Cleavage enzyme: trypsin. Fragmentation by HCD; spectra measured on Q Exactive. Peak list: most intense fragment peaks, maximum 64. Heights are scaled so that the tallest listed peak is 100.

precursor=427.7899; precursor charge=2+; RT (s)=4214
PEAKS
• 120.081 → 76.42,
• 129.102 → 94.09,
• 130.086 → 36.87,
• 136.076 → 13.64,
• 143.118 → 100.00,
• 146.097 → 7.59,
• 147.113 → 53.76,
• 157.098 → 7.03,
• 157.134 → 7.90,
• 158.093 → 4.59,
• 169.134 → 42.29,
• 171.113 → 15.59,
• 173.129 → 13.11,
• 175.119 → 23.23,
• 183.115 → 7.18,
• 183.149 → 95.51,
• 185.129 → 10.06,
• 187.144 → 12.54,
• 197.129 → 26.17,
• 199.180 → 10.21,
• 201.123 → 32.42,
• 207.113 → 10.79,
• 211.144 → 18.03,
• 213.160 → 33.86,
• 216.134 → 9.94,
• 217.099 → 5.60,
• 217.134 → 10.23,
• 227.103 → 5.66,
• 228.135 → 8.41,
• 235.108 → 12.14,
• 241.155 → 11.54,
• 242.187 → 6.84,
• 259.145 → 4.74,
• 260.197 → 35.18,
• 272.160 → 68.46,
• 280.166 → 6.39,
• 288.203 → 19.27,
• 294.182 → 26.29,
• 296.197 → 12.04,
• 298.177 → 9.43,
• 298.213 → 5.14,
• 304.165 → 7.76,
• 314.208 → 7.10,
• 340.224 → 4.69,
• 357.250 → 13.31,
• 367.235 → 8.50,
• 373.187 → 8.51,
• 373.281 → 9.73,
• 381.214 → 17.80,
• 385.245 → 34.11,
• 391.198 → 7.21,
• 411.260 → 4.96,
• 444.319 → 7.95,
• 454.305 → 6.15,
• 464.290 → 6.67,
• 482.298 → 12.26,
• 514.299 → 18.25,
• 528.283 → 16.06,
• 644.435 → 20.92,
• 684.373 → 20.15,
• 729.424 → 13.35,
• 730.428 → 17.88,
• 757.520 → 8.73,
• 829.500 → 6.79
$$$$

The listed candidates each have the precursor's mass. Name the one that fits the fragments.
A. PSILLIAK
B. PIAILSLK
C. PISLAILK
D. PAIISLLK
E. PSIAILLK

PISLAILK, option C. Matching b and y ions: 5 for A, 5 for B, 10 for C, 5 for D and 6 for E.

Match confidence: 99%
Peak assignments:
129.10: y1-18
130.09: y1-17
147.11: y1
183.15: a2
211.14: b2
242.19: y2-18
260.20: y2
272.16: int(SLA)
280.17: b3-18
298.18: b3
298.21: int(LAI)
314.21: y6-17^2
373.28: y3
385.25: int(ISLA)
411.26: b4
444.32: y4
454.31: a5
464.29: b5-18
482.30: b5
644.44: y6
757.52: y7